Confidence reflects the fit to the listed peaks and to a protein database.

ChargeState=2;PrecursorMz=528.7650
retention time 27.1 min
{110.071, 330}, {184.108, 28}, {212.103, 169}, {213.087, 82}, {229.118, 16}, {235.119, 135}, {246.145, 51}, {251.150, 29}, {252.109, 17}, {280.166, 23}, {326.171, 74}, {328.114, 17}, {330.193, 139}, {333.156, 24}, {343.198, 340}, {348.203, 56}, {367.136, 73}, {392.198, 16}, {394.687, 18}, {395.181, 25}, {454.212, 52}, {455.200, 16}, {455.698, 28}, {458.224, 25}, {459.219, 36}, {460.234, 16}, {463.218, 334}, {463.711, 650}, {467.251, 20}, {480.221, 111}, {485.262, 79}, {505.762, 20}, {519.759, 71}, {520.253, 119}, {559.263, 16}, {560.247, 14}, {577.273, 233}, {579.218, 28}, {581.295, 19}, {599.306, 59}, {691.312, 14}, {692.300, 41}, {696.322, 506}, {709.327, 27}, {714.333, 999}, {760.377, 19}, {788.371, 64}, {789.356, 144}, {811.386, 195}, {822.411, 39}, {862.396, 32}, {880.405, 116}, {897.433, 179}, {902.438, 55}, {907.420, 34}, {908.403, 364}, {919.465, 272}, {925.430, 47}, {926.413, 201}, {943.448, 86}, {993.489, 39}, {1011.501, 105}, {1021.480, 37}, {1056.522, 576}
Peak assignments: 246.145 -> y2 +NL, 343.198 -> y3 +P, 458.224 -> y4 +D, 709.327 -> y6 +HN, 822.411 -> y7 +L, 919.465 -> y8 +P, 460.234 -> y8^2+, 235.119 -> b2 +HP, 348.203 -> b3 +L, 485.262 -> b4 +H, 599.306 -> b5 +N, 714.333 -> b6 +D, 811.386 -> b7 +P, 925.430 -> b8 +N, 463.218 -> b8^2+, 229.118 -> y2-17, 326.171 -> y3-17, 691.312 -> y6-18, 692.300 -> y6-17, 902.438 -> y8-17, 330.193 -> b3-18, 467.251 -> b4-18, 581.295 -> b5-18, 696.322 -> b6-18, 907.420 -> b8-18, 908.403 -> b8-17, 454.212 -> b8-18^2+, 897.433 -> a8, 519.759 -> prec-18^2+, 520.253 -> prec-17^2+, 1056.522 -> prec, 184.108 -> internal PN-28, 212.103 -> internal PN, 213.087 -> internal DP, 251.150 -> internal LH, 252.109 -> internal HN, 367.136 -> internal HND, 480.221 -> internal LHND, 577.273 -> internal PLHND, 110.071 -> imm(H)
Possible identities:
  HPLHNDPNL (confident, 99%)
Formula: C46H69N15O14
Share of listed intensity explained: 77%
Backbone bonds with an ion: 8 of 8
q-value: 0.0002
Protein: Exosome RNA helicase MTR4 (MTREX, P42285)
Position in protein: 807-815
Organism: Homo sapiens
Residues the ladder does not order: none

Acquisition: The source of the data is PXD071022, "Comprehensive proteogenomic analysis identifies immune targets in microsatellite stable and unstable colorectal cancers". Material from Homo sapiens was analysed. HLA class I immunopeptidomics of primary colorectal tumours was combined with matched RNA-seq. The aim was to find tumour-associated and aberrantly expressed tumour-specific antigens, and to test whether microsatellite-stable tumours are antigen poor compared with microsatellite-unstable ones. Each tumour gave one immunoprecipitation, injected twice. Recorded for this sample: material: primary tumor tissue (large intestine); clinical group: colorectal adenocarcinoma; extract: HLA class I peptides (W6/32 immunoprecipitation). No protease step here; the peptides were measured undigested. Instrument = Orbitrap Ascend.